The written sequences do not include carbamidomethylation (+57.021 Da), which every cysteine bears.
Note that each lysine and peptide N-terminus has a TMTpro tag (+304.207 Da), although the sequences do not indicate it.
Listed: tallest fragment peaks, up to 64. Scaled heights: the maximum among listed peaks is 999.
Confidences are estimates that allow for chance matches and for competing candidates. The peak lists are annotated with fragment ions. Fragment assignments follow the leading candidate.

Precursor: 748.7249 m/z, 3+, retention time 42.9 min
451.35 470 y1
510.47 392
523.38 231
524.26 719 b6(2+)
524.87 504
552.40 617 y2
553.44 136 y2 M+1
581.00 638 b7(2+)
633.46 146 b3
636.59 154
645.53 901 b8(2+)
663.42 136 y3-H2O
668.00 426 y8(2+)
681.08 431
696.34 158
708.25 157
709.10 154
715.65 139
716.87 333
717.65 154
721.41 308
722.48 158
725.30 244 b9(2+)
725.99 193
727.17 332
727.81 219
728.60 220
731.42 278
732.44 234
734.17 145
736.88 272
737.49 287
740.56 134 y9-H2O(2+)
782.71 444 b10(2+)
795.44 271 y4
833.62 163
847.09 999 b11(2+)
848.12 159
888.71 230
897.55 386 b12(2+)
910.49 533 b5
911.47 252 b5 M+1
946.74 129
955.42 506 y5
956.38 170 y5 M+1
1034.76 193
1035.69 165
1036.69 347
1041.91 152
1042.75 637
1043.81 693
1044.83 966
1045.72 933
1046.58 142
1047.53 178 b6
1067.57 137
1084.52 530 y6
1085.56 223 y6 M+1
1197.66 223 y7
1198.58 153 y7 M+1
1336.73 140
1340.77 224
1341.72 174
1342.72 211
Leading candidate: SIQNYHLECNETK
Match confidence: almost certain
Molecular formula: C84[13C]14H156N22[15N]4O31S; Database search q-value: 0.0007; From protein: Spectrin beta chain, non-erythrocytic 1 (SPTBN1, Q01082); Position in protein: 956-968; Neutral mass: 2243.153 Da

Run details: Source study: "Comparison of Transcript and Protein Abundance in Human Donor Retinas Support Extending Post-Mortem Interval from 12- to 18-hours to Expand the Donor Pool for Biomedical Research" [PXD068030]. Taxonomy: Homo sapiens. Sample conditions: material: retina (macular punch inferior to fovea); mixed in multiplex: post-mortem interval 12 h and 18 h, 7 donors; fraction: high pH fraction 25% acetonitrile. Enzymatic digestion was performed using trypsin. The measurements used Orbitrap Eclipse as the mass spectrometer and CID for fragmentation. Fragments were measured at unit resolution, so match them within 0.5 m/z.